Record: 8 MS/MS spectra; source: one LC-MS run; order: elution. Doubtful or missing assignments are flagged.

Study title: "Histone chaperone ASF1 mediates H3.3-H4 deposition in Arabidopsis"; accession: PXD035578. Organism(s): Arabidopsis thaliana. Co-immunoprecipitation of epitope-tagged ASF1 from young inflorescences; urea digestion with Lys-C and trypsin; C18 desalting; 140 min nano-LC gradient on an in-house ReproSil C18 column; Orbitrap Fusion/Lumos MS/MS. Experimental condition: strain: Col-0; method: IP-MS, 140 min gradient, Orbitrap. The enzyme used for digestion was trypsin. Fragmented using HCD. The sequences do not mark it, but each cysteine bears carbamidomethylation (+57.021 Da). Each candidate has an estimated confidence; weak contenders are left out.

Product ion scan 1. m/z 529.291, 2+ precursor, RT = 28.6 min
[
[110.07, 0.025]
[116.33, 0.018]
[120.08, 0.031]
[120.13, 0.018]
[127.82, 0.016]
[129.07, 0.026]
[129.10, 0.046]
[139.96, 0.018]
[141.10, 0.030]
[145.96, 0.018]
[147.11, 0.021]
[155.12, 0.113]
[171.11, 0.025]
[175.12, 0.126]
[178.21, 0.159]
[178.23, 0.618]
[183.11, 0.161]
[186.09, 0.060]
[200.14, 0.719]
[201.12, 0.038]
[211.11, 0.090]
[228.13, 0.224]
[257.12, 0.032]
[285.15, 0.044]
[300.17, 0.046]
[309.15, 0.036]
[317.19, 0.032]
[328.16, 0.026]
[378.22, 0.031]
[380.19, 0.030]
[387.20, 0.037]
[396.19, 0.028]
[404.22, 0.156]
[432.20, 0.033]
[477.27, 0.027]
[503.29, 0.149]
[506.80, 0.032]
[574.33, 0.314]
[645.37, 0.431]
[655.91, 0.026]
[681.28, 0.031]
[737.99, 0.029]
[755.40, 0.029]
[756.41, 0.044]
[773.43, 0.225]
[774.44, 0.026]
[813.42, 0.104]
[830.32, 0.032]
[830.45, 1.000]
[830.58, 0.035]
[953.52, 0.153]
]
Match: NLGQAAVSAAR [0.99]
Fragment matches: 171.11 is internal-LG; 175.12 is y1; 186.09 is internal-GQ; 200.14 is a2; 211.11 is b2-NH3; 228.13 is b2; 257.12 is internal-GQA; 285.15 is b3; 300.17 is y3-NH3; 317.19 is y3; 328.16 is internal-GQAA; 387.20 is y4-NH3; 396.19 is b4-NH3; 404.22 is y4; 503.29 is y5; 574.33 is y6; 645.37 is y7; 773.43 is y8; 813.42 is y9-NH3; 830.45 is y9

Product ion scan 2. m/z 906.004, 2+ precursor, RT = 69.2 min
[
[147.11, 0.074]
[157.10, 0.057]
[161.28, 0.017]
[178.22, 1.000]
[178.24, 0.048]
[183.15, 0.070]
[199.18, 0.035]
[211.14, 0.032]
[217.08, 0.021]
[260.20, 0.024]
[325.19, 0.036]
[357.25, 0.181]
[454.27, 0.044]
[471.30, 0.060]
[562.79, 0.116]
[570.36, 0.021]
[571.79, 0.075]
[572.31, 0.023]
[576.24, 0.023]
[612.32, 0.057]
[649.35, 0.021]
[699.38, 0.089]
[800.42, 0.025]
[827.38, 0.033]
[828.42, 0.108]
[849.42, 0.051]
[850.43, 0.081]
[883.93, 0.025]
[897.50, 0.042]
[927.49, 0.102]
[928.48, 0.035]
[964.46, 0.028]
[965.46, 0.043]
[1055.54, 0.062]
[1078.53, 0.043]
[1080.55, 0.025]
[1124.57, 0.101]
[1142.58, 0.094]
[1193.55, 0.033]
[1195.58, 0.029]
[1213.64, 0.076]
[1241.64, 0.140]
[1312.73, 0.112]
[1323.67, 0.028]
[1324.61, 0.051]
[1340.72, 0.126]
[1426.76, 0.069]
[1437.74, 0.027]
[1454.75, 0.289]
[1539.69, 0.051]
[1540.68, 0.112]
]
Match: RIINSDEVQSVVNPIK [0.99]
Fragment matches: 147.11 is y1; 183.15 is internal-PI-CO; 211.14 is internal-PI; 260.20 is y2; 325.19 is internal-NPI; 357.25 is y3; 454.27 is y4-NH3; 471.30 is y4; 562.79 is b10-H2O²⁺; 570.36 is y5; 571.79 is b10²⁺; 612.32 is b11-H2O²⁺; 699.38 is b6; 828.42 is b7; 897.50 is prec-NH3²⁺; 927.49 is b8; 1055.54 is b9; 1124.57 is b10-H2O; 1142.58 is b10; 1241.64 is b11; 1312.73 is a12; 1340.72 is b12; 1426.76 is a13; 1437.74 is b13-NH3; 1454.75 is b13

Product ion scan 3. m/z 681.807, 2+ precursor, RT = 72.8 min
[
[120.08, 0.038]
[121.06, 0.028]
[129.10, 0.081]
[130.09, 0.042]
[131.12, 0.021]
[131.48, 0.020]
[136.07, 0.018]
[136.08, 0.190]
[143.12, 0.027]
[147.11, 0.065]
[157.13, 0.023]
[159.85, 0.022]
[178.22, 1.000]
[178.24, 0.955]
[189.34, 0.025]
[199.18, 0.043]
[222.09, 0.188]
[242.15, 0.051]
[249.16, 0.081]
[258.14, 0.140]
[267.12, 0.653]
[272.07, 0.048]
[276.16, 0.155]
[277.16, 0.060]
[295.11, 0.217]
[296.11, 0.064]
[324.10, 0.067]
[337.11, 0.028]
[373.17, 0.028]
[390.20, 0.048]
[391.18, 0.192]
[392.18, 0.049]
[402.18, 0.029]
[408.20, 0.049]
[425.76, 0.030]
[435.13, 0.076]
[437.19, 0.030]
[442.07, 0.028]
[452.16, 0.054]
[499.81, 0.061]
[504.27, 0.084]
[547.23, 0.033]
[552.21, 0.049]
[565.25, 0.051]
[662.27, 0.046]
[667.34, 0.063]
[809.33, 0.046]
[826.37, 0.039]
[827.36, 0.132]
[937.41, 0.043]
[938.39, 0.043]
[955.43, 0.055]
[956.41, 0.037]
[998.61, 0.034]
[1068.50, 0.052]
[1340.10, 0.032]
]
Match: MYLQCYIN[Deamidated]EK [0.99]
Fragment matches: 129.10 is y1-H2O; 130.09 is y1-NH3; 136.08 is immonium Y; 147.11 is y1; 258.14 is y2-H2O; 267.12 is a2; 276.16 is y2; 295.11 is b2; 373.17 is y3-H2O; 391.18 is y3; 392.18 is internal-YIN[Deamidated]; 402.18 is internal-LQC; 408.20 is b3; 437.19 is internal-CYI; 452.16 is internal-QCY; 504.27 is y4; 565.25 is internal-YLQC; 667.34 is y5; 827.36 is y6; 937.41 is y7-H2O; 938.39 is y7-NH3; 955.43 is y7; 1068.50 is y8

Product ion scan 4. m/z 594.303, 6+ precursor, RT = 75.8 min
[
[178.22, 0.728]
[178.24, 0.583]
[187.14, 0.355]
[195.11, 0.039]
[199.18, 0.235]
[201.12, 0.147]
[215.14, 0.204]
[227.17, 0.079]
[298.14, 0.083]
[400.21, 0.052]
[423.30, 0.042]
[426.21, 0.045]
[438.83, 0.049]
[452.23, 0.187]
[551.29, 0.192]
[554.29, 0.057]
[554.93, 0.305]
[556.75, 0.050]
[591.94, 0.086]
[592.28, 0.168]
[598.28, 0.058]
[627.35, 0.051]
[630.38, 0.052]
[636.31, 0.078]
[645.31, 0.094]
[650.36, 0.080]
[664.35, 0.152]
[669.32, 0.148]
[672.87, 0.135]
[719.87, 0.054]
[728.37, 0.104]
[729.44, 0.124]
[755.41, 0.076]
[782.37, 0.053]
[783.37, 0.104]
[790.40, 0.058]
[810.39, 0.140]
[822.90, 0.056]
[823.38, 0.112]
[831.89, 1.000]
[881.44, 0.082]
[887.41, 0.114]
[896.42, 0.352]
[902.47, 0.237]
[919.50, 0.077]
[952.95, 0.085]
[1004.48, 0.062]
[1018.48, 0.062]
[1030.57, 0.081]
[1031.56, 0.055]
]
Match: KLQQEQFKPAEQVTLEPFERDHACVVGGYR selected as M+1 [0.99]
Fragment matches: 187.14 is internal-TL-CO; 201.12 is internal-VT; 215.14 is internal-TL; 298.14 is internal-PAE; 452.23 is y4; 551.29 is y5; 554.93 is y14³⁺; 627.35 is b5; 636.31 is y11-H2O²⁺; 645.31 is y11²⁺; 650.36 is y6; 664.35 is b11²⁺; 669.32 is y17³⁺; 719.87 is b12-NH3²⁺; 728.37 is b12²⁺; 755.41 is b6; 783.37 is y13²⁺; 810.39 is y7; 822.90 is y14-H2O²⁺; 823.38 is y14-NH3²⁺; 831.89 is y14²⁺; 881.44 is y8; 887.41 is y15-H2O²⁺; 896.42 is y15²⁺; 902.47 is b7; 952.95 is y16²⁺; 1018.48 is y9; 1030.57 is b8

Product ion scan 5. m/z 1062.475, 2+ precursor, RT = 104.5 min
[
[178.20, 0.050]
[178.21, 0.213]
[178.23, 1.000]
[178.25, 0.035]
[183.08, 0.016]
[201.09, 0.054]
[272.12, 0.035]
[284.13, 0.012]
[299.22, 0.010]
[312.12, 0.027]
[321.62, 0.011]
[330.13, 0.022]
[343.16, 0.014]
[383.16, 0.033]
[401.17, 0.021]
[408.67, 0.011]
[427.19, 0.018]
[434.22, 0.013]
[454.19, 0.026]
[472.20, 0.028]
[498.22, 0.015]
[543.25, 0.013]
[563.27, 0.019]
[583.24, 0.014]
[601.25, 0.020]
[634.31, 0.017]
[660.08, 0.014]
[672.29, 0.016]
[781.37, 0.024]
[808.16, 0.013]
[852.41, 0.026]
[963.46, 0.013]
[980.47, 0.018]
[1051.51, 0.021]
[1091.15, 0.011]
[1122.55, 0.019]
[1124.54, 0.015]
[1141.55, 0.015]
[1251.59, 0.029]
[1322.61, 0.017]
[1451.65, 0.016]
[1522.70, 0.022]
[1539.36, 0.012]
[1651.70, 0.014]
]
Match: EAEAAEAEAEAAQAFAEEASK selected as M+1 [0.99]
Fragment matches: 183.08 is b2-H2O; 201.09 is b2; 272.12 is internal-AEA; 312.12 is b3-H2O; 330.13 is b3; 383.16 is b4-H2O; 401.17 is b4; 434.22 is y4; 454.19 is b5-H2O; 472.20 is b5; 563.27 is y5; 583.24 is b6-H2O; 601.25 is b6; 634.31 is y6; 672.29 is b7; 781.37 is y7; 852.41 is y8; 980.47 is y9; 1051.51 is y10; 1122.55 is y11; 1251.59 is y12; 1322.61 is y13; 1451.65 is y14; 1522.70 is y15

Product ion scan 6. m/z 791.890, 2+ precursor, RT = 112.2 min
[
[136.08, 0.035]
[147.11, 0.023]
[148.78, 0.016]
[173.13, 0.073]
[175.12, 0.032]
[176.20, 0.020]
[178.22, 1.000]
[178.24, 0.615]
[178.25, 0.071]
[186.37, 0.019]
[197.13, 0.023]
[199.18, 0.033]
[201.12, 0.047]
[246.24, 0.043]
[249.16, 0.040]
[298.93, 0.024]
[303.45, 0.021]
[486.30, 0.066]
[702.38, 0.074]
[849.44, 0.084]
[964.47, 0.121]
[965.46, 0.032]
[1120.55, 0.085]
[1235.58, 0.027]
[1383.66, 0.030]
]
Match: SLFDGVDFSEPLTR [0.99]
Fragment matches: 173.13 is a2; 175.12 is y1; 201.12 is b2; 486.30 is y4; 702.38 is y6; 849.44 is y7; 964.47 is y8; 1120.55 is y10; 1235.58 is y11

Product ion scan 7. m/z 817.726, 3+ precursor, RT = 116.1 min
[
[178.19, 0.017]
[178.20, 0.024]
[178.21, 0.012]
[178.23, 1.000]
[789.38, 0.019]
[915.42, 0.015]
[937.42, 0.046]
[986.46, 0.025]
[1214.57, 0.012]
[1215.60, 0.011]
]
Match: YLSHDDLAALDLSVPSLCSMDK selected as M+1 [0.60]
Fragment matches: 915.42 is b8; 937.42 is y8; 986.46 is b9; 1214.57 is b11

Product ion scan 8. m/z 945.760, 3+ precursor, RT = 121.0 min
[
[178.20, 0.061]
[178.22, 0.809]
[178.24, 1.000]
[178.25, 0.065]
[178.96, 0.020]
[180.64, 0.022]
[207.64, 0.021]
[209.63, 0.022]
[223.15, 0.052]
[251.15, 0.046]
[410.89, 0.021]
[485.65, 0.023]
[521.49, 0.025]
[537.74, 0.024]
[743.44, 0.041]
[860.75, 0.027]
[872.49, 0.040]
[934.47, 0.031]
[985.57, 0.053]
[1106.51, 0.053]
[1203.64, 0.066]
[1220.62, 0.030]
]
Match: HLWQNEHEFCSFIGDLWQSGSEK selected as M+1 [0.60]
Fragment matches: 223.15 is a2; 251.15 is b2; 537.74 is b8²⁺; 934.47 is y8; 1106.51 is y10